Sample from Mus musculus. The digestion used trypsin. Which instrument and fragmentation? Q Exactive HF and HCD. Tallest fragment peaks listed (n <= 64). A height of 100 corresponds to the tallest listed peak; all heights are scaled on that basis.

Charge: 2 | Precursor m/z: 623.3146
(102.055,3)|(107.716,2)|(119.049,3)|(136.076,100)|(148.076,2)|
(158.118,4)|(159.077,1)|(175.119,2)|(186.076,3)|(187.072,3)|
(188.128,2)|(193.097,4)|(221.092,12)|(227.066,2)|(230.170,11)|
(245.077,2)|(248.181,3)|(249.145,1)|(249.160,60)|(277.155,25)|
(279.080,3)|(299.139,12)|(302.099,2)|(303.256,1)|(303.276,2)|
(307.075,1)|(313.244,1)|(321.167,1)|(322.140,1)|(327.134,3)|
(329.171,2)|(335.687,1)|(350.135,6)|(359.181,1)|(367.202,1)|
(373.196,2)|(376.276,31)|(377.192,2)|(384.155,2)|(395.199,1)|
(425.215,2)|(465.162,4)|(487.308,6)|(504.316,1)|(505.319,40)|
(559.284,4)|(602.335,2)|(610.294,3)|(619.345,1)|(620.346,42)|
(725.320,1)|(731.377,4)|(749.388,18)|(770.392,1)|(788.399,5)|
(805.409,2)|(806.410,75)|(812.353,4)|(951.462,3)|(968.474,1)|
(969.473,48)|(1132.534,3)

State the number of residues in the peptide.
8 residues.

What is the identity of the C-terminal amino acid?
K, lysine.

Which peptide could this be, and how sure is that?
LYYGEDEK[TMT6plex]
Probability: 99%

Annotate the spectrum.
y1 +K[TMT6plex] 376.276, y2 +E 505.319, y3 +D 620.346, y4 +E 749.388, y5 +G 806.410, y6 +Y 969.473, y7 +Y 1132.534, b2 +LY 277.155, y2-H2O 487.308, y3-H2O 602.335, y4-H2O 731.377, y5-H2O 788.399, y5-NH3 2+ 395.199, y6-H2O 951.462, a2 249.160, internal-GE-CO 159.077, internal-GE 187.072, internal-YG-CO 193.097, internal-YG 221.092, internal-ED-H2O 227.066, internal-ED 245.077, internal-YY-CO 299.139, internal-GED 302.099, internal-YY 327.134, internal-YGE 350.135, internal-YYG 384.155, internal-YGED 465.162, imm(E) 102.055, imm(Y) 136.076, cleaved tag 230.170

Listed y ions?
y1, y2, y3, y4, y5, y6 and y7.

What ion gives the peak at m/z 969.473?
m/z 969.473 represents y6, namely the last 6 residues (YGEDEK), charge 1+.